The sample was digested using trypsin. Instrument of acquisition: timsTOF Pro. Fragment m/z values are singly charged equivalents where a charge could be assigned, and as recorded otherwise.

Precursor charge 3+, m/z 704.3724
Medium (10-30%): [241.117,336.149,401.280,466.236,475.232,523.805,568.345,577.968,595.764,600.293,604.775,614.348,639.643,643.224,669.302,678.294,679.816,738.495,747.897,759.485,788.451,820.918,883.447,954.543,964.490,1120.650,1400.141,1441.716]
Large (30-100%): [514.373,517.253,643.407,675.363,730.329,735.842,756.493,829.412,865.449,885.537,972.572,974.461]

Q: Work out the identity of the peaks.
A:
y3: 401.280
y4: 514.373
b5: 600.293
b10-H2O²⁺: 604.775
y5: 643.407
b11-H2O²⁺: 669.302
b11²⁺: 678.294
y6-H2O: 738.495
y12-NH3²⁺: 747.897
y6: 756.493
b7: 829.412
y7: 885.537
y8-H2O: 954.543
y8: 972.572
b8-H2O: 974.461

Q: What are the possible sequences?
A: VDKEQQTYFSELEIIIR - confident

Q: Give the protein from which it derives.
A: Fibrous sheath CABYR-binding protein (Fscb, A1EGX6), residues 177 to 193.